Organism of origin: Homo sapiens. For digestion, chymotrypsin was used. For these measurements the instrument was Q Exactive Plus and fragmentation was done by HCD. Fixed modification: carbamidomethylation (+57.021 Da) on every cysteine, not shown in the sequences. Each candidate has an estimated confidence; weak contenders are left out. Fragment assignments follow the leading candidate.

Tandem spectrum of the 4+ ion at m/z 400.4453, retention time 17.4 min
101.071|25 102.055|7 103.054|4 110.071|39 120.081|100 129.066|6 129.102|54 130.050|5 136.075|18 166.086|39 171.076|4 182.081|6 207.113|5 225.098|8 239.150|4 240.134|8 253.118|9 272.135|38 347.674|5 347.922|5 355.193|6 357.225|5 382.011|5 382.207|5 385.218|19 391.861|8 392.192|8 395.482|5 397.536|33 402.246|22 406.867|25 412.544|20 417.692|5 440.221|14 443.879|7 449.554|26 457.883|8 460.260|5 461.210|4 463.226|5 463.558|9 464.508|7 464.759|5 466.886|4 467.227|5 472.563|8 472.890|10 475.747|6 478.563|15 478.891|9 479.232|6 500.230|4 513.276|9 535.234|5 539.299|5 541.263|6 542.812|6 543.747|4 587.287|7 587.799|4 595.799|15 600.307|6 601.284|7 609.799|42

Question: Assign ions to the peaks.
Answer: y1 = 166.086, y2 = 253.118, y8++ = 500.230, y9++ = 543.747, b2 = 272.135, b3 = 385.218, b4 = 513.276, b5 = 600.307, b8++ = 475.747, b9++ = 541.263, b10++ = 609.799, b10+++ = 406.867, b11+++ = 449.554, b12+++ = 478.563, y9-NH3++ = 535.234, b10-NH3++ = 601.284, a3 = 357.225, SH internal = 225.098, imm. Q = 101.071, imm. H = 110.071, imm. F = 120.081

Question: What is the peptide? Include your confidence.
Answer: RDLQSHGRMHQSF (0.99)

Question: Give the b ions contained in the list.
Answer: b2, b3, b4, b5, b8, b9, b10, b11 and b12.

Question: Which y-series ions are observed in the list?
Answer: y1, y2, y8 and y9.

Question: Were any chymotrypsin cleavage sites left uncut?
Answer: After L3; 1 in total.

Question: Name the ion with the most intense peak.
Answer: The signal at m/z 120.081 is annotated imm. F: the immonium ion of phenylalanine.